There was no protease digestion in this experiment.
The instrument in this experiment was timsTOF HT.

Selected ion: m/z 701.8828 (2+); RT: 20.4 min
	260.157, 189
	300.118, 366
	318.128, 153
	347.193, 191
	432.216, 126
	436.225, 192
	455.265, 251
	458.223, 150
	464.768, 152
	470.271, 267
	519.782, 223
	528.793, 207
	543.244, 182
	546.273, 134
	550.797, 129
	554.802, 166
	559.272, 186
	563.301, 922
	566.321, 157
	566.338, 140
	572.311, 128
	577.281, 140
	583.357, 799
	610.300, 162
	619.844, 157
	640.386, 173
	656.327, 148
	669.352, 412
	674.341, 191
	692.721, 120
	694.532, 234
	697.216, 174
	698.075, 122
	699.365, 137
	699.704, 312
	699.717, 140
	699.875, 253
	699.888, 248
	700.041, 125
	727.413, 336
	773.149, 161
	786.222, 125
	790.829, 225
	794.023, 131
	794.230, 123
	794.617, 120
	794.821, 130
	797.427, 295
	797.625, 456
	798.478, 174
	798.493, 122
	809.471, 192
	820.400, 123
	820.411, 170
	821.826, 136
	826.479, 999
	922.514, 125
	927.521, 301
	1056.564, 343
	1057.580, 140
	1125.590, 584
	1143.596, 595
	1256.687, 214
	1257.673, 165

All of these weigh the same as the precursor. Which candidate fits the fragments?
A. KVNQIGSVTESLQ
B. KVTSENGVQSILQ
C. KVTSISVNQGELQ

Select A (KVNQIGSVTESLQ). Looking at matched b and y ions, we get 15 for A, 4 for B and 4 for C.

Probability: 85%
Next best: KVNQIGSVTESIQ, 15%
Fragment annotation, assuming the first:
y(2): 260.16
int(TES-18): 300.12
int(TES): 318.13
y(3): 347.19
b(9)-18(2+): 455.27
y(4)-18: 458.22
b(4): 470.27
b(10)-18(2+): 519.78
b(10)(2+): 528.79
y(5)-18: 559.27
b(11)-18(2+): 563.30
b(5)-17: 566.34
b(11)(2+): 572.31
y(5): 577.28
b(5): 583.36
b(12)-18(2+): 619.84
b(6): 640.39
b(7): 727.41
a(8): 798.48
y(8): 820.40
b(8): 826.48
b(9): 927.52
b(10): 1056.56
b(11)-18: 1125.59
b(11): 1143.60
b(12): 1256.69